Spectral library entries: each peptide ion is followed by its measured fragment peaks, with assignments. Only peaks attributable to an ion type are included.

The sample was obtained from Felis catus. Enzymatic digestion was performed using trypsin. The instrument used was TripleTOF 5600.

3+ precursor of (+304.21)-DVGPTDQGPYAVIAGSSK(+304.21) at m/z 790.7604
233.128 453 internal PY-CO
261.124 139 internal PY
420.240 546 b(1)
451.317 213 y(1)
519.309 516 b(2)
538.343 188 y(2)
576.323 446 b(3)
625.378 218 y(3)
682.409 303 y(4)
753.443 551 y(5)
866.535 167 y(6)
889.450 120 b(6)
889.470 292 y(15)-NH3++
1017.500 411 b(7)
1056.519 100 b(8)-H2O
1074.547 999 b(8)
1171.590 229 b(9)
Confidence: high

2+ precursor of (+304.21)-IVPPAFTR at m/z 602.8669
175.120 251 y(1)
305.211 255 whole tag
390.298 125 a(1)
418.295 773 b(1)
517.360 390 b(2)
591.325 169 y(5)
671.352 391 y(6)-NH3
688.380 999 y(6)
787.440 488 y(7)
Confidence: fairly high

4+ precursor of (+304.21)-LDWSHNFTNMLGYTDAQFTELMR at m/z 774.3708
110.071 290 H immonium
136.076 999 Y immonium
175.120 340 y(1)
231.097 172 internal TE
289.134 151 y(2)-NH3
306.160 172 y(2)
419.239 201 y(3)
472.250 178 b(5)++
529.281 243 b(6)++
533.323 745 b(2)
548.287 264 y(4)
649.344 410 y(5)
719.394 214 b(3)
788.414 254 b(4)-H2O
796.396 862 y(6)
806.437 378 b(4)
907.433 185 y(7)-NH3
924.463 394 y(7)
995.509 324 y(8)
1057.522 552 b(6)
1110.536 224 y(9)
1204.597 254 b(7)
1287.645 429 b(8)-H2O
1305.639 170 b(8)
1401.672 333 b(9)-H2O
1419.690 832 b(9)
1550.755 328 b(10)
Confidence: high

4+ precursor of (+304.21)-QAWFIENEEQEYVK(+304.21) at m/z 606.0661
136.077 551 Y immonium
159.093 369 W immonium
305.212 212 whole tag
433.271 575 b(1)
451.319 999 y(1)
476.314 114 a(2)
504.303 787 b(2)
550.376 228 y(2)
662.390 188 a(3)
690.381 289 b(3)
713.457 108 y(3)
837.460 354 b(4)
950.532 181 b(5)
Confidence: high

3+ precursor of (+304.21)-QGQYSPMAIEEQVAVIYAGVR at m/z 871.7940
136.076 70 Y immonium
175.118 120 y(1)
229.100 115 internal PM
243.134 71 internal IE
300.140 120 internal PMA
314.181 87 y(3)-NH3
331.212 69 y(3)
385.226 75 y(4)-NH3
402.248 103 y(4)
433.266 273 b(1)
565.309 270 y(5)
618.345 292 b(3)
678.394 360 y(6)
753.416 63 a(4)
777.463 310 y(7)
781.412 253 b(4)
840.454 105 a(5)
848.505 999 y(8)
850.432 556 b(5)-H2O
868.442 605 b(5)
947.478 81 b(6)-H2O
947.566 449 y(9)
1075.634 224 y(10)
1096.543 312 b(7)
1167.573 78 b(8)
1204.658 172 y(11)
1280.644 153 b(9)
1333.702 124 y(12)
Confidence: high

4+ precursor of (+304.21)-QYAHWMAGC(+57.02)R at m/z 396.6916
110.072 940 H immonium
112.086 203 R-NH3 immonium
136.076 589 Y immonium
158.091 424 y(1)-NH3
159.094 593 W immonium
175.120 827 y(1)
305.214 999 whole tag
318.124 203 y(2)-NH3
392.172 224 y(3)
463.210 270 y(4)
594.244 190 y(5)
780.339 186 y(6)
917.391 186 y(7)
Confidence: high